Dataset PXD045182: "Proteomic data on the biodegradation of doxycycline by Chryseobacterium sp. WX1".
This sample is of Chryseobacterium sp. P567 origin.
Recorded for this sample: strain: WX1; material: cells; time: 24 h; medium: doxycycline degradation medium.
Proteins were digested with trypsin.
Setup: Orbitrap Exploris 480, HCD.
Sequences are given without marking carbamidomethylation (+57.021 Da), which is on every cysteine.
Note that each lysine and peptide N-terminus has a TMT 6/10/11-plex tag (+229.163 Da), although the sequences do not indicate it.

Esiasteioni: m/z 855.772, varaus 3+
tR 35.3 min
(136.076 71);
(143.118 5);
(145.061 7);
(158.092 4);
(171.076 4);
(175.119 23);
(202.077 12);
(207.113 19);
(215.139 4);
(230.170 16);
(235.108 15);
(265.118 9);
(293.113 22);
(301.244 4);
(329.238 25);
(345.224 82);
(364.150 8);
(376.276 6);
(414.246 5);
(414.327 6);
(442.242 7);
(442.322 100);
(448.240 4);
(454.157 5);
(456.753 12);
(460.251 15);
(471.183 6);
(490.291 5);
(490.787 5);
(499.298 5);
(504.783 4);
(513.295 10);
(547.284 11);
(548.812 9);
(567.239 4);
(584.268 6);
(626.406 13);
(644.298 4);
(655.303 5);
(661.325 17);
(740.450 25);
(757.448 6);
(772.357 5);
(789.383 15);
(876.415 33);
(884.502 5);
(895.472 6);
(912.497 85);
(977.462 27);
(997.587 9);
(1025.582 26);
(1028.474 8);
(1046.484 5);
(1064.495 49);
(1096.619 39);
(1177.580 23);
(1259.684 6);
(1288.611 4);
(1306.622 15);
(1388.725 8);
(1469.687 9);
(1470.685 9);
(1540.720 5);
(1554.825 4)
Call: VIPSNN[Deamidated]GIAYELSTSQNSN[Deamidated]GIR
Est. probability: 0.90
Close rivals: none
Bonds covered: 18 of 21 | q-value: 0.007 | From protein: beta-N-acetylhexosaminidase (EU348_08710, A0A411DLK2) | Location: 531-552 | Order not shown by the fragments: P3-S4, N6-G7, G20-I21
Marked peaks: 136.076: imm Y; 158.092: y1-17; 175.119: y1; 207.113: internal AY-28; 230.170: intact tag; 235.108: internal AY; 265.118: internal YE-28; 293.113: internal YE; 301.244: a1; 329.238: b1; 345.224: y3; 364.150: internal AYE; 414.327: a2; 442.242: y4-18; 442.322: b2; 460.251: y4; 471.183: internal PSNN[Deamidated]G; 547.284: y5; 584.268: internal PSNN[Deamidated]GI; 626.406: b4; 644.298: y6-17; 661.325: y6; 740.450: b5; 772.357: y7-17; 789.383: y7; 876.415: y8; 884.502: a7; 895.472: b7-17; 912.497: b7; 977.462: y9; 997.587: a8; 1025.582: b8; 1046.484: y10-18; 1064.495: y10; 1096.619: b9; 1177.580: y11; 1259.684: b10; 1288.611: y12-18; 1306.622: y12; 1388.725: b11; 1469.687: y13; 1470.685: y13 M+1; 1540.720: y14